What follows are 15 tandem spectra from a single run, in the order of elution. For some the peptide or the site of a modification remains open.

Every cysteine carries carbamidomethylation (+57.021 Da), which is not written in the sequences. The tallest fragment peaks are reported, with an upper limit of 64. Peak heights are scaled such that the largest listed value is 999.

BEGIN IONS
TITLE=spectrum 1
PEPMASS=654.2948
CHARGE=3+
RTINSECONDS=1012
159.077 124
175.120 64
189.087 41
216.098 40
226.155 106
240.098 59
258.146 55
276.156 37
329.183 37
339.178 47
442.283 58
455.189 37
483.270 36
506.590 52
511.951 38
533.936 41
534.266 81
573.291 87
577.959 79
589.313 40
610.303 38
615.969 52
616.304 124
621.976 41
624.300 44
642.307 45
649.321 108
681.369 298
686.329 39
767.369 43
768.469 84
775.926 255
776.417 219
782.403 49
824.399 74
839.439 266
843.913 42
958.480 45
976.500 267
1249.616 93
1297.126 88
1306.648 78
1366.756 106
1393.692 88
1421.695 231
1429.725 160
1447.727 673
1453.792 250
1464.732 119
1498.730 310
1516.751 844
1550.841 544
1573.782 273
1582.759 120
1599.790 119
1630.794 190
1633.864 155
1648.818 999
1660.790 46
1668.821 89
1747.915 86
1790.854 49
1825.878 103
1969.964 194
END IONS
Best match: SASTS(+79.97)PTSSVHGTPTHQAK - possible, 55% / SAS(+79.97)TSPTSSVHGTPTHQAK - unlikely, 15% / SASTSPTSS(+79.97)VHGTPTHQAK - unlikely, 5% / SAST(+79.97)SPTSSVHGTPTHQAK - unlikely, 5%
Same sequence; the site is what is uncertain.
Neutral mass: 1959.863 Da
Peak labels (first sequence):
y4	483.270
y6	681.369
y8	839.439
y9	976.500
y12	1249.616
y14	1447.727
b2	159.077
y3-NH3	329.183
y9-H2O	958.480
y11-NH3(2+)	573.291
y14-H2O	1429.725
y15-H3PO4	1516.751

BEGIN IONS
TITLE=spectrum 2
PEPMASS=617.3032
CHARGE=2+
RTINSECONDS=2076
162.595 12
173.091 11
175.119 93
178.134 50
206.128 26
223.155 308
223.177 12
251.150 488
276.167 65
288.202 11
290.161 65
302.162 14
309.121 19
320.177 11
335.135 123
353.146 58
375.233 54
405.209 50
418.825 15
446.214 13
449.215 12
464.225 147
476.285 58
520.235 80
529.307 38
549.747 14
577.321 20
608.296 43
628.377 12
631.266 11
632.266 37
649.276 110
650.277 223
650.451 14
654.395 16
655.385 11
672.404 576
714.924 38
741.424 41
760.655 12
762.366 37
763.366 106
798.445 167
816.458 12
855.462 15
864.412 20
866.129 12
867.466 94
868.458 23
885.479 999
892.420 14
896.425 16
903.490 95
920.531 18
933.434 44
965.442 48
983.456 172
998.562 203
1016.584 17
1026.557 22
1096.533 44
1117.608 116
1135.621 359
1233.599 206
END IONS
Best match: HLSGS(+79.97)PVTSLR - confident, 99%
Chemical formula: C49H85N16O19P | Neutral mass: 1232.592 Da
Peak labels:
y1	175.119
y2	288.202
y3	375.233
y4	476.285
y6	672.404
y8	896.425
y9	983.456
y10	1096.533
b2	251.150
y6-H2O	654.395
y6-NH3	655.385
y7-H3PO4	741.424
y8-H3PO4	798.445
y9-H3PO4	885.479
y9-H2O	965.442
y10-H3PO4	998.562
b5-H3PO4	464.225
a2	223.155
parent-H2O(2+)	608.296
parent	1233.599

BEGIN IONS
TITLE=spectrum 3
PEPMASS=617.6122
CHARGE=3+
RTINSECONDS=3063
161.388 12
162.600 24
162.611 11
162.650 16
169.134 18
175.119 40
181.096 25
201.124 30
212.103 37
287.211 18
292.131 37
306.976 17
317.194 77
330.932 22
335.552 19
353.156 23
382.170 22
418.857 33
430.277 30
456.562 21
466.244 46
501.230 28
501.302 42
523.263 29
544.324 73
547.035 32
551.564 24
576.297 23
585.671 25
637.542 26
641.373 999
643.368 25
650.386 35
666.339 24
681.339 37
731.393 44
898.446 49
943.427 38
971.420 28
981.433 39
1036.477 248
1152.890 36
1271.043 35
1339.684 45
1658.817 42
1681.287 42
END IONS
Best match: SAGHLGASSSGS(+79.97)MPNLAAR - possible, 60% / SAGHLGASSS(+79.97)GSMPNLAAR - unlikely, 20% / SAGHLGASS(+79.97)SGSMPNLAAR - unlikely, 15%
Same sequence; the site is what is uncertain.
Neutral mass: 1849.815 Da
Peak labels (first sequence):
y1	175.119
y3	317.194
y4	430.277
y5	544.324
y6	641.373
b4	353.156
b5	466.244
b6	523.263
b8	681.339
y9-H3PO4	898.446
b7-H2O	576.297
b12-H3PO4	981.433
PN internal	212.103

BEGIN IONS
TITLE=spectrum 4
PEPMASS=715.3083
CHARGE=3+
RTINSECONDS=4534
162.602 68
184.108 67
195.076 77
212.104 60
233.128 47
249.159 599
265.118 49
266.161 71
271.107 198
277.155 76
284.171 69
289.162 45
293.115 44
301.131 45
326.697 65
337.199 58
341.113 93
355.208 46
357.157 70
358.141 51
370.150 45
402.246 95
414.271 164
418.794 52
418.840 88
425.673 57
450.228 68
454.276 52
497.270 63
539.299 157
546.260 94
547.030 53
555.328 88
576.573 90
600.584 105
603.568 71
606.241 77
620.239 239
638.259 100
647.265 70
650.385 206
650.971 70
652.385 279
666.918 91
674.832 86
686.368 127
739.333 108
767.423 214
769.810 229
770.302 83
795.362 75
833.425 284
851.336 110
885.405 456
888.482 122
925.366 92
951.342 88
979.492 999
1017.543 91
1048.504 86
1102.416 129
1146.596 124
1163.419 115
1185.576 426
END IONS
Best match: YLYEEYHS(+79.97)PDDLHLNR - confident, 99%
Chemical formula: C93H131N24O33P | Neutral mass: 2142.903 Da
Peak labels:
y2	289.162
y3	402.246
y4	539.299
y5	652.385
y5(2+)	326.697
y6	767.423
y8	979.492
b2	277.155
y9-H3PO4	1048.504
y10-H3PO4	1185.576
y11-H3PO4(2+)	674.832
y12-H3PO4(2+)	739.333
y14-H3PO4(2+)	885.405
y14-H2O(2+)	925.366
a2	249.159
YE-CO internal	265.118
YE internal	293.115
YH internal	301.131

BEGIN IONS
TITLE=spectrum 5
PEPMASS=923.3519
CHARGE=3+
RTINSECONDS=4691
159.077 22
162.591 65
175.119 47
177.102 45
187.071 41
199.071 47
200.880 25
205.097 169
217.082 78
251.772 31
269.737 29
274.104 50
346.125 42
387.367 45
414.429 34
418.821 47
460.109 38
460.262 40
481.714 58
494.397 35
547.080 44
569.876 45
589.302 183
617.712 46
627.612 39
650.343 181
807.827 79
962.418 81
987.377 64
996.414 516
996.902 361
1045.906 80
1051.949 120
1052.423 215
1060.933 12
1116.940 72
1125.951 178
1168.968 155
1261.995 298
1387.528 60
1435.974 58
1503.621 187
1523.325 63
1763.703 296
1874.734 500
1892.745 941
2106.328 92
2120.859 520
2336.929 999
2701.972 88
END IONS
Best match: FGESEEVEMEVES(+79.97)EDEEDERER - confident, 99%
Chemical formula: C107H163N28O54PS | Neutral mass: 2767.034 Da
Peak labels:
y1	175.119
y3	460.262
y4	589.302
y7	962.418
y7(2+)	481.714
b2	205.097
y12-H3PO4	1503.621
y14-H3PO4	1763.703
y15-H3PO4	1892.745
y16-H3PO4(2+)	996.414
y17-H3PO4	2120.859
y17-H3PO4(2+)	1060.933
y19-H3PO4	2336.929
y19-H3PO4(2+)	1168.968
y21-H3PO4(2+)	1261.995
a2	177.102
GE-CO internal	159.077
GE internal	187.071
ES-H2O internal	199.071
ES internal	217.082
GES internal	274.104
ESE internal	346.125

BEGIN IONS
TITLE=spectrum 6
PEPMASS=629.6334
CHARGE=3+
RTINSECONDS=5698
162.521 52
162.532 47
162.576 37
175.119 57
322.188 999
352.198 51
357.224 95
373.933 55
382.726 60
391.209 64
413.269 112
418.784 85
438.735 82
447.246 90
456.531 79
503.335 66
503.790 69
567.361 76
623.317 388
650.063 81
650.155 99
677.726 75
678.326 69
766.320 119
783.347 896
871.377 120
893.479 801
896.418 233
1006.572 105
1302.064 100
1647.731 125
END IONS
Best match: LSRPLS(+79.97)QEICSVDFR - confident, 98%
Chemical formula: C77H128N23O28PS | Neutral mass: 1885.878 Da
Peak labels:
y1	175.119
y2	322.188
y5	623.317
y6	783.347
b3	357.224
b5	567.361
y6-NH3	766.320
b7-H3PO4(2+)	382.726
b8-H3PO4	893.479
b8-H3PO4(2+)	447.246
b9-H3PO4	1006.572
b9-H3PO4(2+)	503.790

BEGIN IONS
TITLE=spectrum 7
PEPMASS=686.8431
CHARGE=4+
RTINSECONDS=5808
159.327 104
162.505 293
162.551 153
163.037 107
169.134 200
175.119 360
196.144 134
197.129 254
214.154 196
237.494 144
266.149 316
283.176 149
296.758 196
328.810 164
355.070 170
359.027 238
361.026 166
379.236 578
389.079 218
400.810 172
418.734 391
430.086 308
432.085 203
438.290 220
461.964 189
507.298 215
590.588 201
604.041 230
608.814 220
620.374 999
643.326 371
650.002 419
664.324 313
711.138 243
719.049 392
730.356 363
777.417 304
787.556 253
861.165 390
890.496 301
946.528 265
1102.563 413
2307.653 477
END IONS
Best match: QIPPALPVSGNLSSS(+79.97)NPDLLQSHHR - likely, 65% / QIPPALPVSGNLS(+79.97)SSNPDLLQSHHR - unlikely, 15% / QIPPALPVSGNLSS(+79.97)SNPDLLQSHHR - unlikely, 10%
Same sequence; the site is what is uncertain.
Neutral mass: 2743.343 Da
Peak labels (first sequence):
y1	175.119
y5	664.324
y6	777.417
y7	890.496
y9	1102.563
y10(2+)	608.814
b5	507.298
b6	620.374
y11-H3PO4(2+)	643.326
y13-H3PO4(2+)	730.356
a2	214.154
PPA internal	266.149
IPPA internal	379.236

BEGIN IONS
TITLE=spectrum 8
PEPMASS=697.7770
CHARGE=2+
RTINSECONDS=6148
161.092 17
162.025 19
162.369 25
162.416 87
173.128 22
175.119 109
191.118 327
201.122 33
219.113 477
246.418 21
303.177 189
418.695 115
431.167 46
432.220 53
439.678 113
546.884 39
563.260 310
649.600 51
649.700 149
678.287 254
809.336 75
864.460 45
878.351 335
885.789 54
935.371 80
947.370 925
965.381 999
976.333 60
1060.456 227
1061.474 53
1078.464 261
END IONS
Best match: FALSS(+79.97)MDMEQR - confident, 99%
Chemical formula: C54H88N15O22PS2 | Neutral mass: 1393.539 Da
Peak labels:
y1	175.119
y2	303.177
y3	432.220
y4	563.260
y5	678.287
y6	809.336
y7	976.333
b2	219.113
y7-H3PO4	878.351
y7-H3PO4(2+)	439.678
y8-H3PO4	965.381
y9-H3PO4	1078.464
a2	191.118
LS-CO internal	173.128
LS internal	201.122

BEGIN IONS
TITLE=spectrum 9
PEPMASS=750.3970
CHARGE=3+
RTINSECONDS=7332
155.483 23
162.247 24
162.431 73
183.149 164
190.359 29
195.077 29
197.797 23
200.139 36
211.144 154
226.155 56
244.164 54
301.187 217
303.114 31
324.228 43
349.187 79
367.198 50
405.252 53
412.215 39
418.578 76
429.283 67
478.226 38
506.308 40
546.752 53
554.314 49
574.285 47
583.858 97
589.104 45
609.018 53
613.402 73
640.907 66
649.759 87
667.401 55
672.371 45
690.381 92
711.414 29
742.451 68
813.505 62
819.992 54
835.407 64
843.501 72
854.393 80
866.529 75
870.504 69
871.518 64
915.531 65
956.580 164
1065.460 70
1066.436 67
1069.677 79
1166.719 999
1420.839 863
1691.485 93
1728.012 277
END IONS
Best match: QTS(+79.97)ITTGSNIPIITELAKPGK - possible, 45% / QT(+79.97)SITTGSNIPIITELAKPGK - possible, 40%
Same sequence; the site is what is uncertain.
Neutral mass: 2248.169 Da
Peak labels (first sequence):
y3	301.187
y4	429.283
y6	613.402
y7	742.451
y8	843.501
y9	956.580
y10	1069.677
y11	1166.719
y11(2+)	583.858
y17(2+)	870.504
b4-H3PO4	412.215
b10-H2O	1065.460
b10-NH3	1066.436
IPI internal	324.228
PIITEL internal	667.401

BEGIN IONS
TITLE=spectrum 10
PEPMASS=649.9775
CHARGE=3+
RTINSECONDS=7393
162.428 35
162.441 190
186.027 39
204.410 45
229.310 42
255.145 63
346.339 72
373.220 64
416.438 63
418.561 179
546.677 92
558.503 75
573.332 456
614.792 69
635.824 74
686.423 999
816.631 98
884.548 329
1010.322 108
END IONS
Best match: S(+79.97)ISKDSLAS(+79.97)NVISITPR - unlikely, 15% / S(+79.97)ISKDS(+79.97)LASNVISITPR - unlikely, 10% / SIS(+79.97)KDSLAS(+79.97)NVISITPR - unlikely, 10% / S(+79.97)IS(+79.97)KDSLASNVISITPR - unlikely, 10%
Same sequence; the site is what is uncertain.
Neutral mass: 1946.911 Da
Peak labels (first sequence):
y3	373.220
y5	573.332
y6	686.423
y2-NH3	255.145

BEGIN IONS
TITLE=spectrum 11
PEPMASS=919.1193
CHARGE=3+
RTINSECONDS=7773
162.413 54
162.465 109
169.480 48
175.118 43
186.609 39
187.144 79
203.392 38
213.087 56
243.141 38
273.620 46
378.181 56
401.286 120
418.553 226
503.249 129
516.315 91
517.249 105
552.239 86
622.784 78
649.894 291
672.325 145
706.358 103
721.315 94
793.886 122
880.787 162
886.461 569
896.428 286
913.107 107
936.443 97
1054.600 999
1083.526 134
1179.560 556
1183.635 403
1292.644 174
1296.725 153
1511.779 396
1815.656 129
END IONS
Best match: DRSSS(+79.97)APNVHINTIEPVNIDDLIR - unlikely, 35% / DRSS(+79.97)SAPNVHINTIEPVNIDDLIR - unlikely, 30% / DRS(+79.97)SSAPNVHINTIEPVNIDDLIR - unlikely, 25%
Same sequence; the site is what is uncertain.
Neutral mass: 2754.336 Da
Peak labels (first sequence):
y1	175.118
y3	401.286
y4	516.315
y9	1054.600
y10	1183.635
y11	1296.725
y13	1511.779
b11(2+)	622.784
b9-H3PO4	896.428
b10-H3PO4(2+)	517.249
b13-H2O(2+)	721.315
parent-H3PO4(3+)	886.461
parent-H2O(3+)	913.107

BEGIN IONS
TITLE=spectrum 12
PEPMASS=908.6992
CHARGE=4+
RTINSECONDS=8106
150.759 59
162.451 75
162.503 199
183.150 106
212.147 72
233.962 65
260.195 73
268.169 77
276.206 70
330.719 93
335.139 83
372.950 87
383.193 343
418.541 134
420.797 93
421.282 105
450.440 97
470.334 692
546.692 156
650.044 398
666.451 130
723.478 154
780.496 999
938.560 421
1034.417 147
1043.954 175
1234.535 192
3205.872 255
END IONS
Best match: KIEAERDSDTENSS(+79.97)PTSSAPGLDLLSAGGPVPLLK - unlikely, 25% / KIEAERDSDTENSSPTSS(+79.97)APGLDLLSAGGPVPLLK - unlikely, 5% / KIEAERDSDTENS(+79.97)SPTSSAPGLDLLSAGGPVPLLK - unlikely, 5% / KIEAERDSDTENSSPTS(+79.97)SAPGLDLLSAGGPVPLLK - unlikely, 5%
Same sequence; the site is what is uncertain.
Neutral mass: 3630.768 Da
Peak labels (first sequence):
y2	260.195
y4	470.334
y6	666.451
y7	723.478
y8	780.496
y10	938.560
b23(2+)	1234.535
b19-H2O(2+)	1034.417
PGLD internal	383.193

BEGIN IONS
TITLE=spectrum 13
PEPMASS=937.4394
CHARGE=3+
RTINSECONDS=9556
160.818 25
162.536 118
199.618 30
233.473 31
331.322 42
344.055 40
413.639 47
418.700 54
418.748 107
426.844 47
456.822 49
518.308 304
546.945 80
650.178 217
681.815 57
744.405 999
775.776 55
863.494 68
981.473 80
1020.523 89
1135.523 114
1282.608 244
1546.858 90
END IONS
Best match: TSS(+79.97)PLLSSHPNDIVFDFEPEPVFR - unlikely, 30% / TSSPLLSS(+79.97)HPNDIVFDFEPEPVFR - unlikely, 10% / TSSPLLS(+79.97)SHPNDIVFDFEPEPVFR - unlikely, 10% / TS(+79.97)SPLLSSHPNDIVFDFEPEPVFR - unlikely, 5%
Same sequence; the site is what is uncertain.
Neutral mass: 2809.296 Da
Peak labels (first sequence):
y4	518.308
y6	744.405
y8	1020.523
y9	1135.523
y10	1282.608

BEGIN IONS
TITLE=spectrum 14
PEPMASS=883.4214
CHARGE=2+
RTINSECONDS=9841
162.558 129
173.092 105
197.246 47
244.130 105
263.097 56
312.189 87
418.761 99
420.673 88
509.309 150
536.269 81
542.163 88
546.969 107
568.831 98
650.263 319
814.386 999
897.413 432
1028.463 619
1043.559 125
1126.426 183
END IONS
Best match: TAAIGLLMT(+79.97)PY(+79.97)VVTR - likely, 70% / TAAIGLLMT(+79.97)PYVVT(+79.97)R - unlikely, 15%
Same sequence; the site is what is uncertain.
Neutral mass: 1764.828 Da
Peak labels (first sequence):
y6	814.386
y8	1126.426
b2	173.092
b3	244.130
y7-H3PO4	897.413
y8-H3PO4	1028.463
b6-H2O	509.309

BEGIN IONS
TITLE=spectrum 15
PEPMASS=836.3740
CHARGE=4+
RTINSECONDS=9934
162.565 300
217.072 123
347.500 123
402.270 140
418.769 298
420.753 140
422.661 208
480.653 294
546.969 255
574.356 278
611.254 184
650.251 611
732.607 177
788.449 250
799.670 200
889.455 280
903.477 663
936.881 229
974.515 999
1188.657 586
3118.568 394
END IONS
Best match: HSHMS(+79.97)SS(+79.97)GSINMLESPQLATLADDVTAALAK - unlikely, 5% / HSHMS(+79.97)S(+79.97)SGSINMLESPQLATLADDVTAALAK - unlikely, 5% / HS(+79.97)HMS(+79.97)SSGSINMLESPQLATLADDVTAALAK - unlikely, 5% / HSHMSS(+79.97)S(+79.97)GSINMLESPQLATLADDVTAALAK - unlikely, 5%
Same sequence; the site is what is uncertain.
Neutral mass: 3341.467 Da
Peak labels (first sequence):
y4	402.270
y6	574.356
y8	788.449
y9	903.477
y10	974.515
b9-H3PO4(2+)	480.653
b17-H3PO4(2+)	936.881

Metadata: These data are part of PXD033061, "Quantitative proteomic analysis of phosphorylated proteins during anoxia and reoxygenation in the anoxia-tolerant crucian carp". The analysed material came from Carassius carassius. The sample: material: brain; extract: phosphopeptides (TiO2 enrichment). The digestion used trypsin. Data were collected on Q Exactive.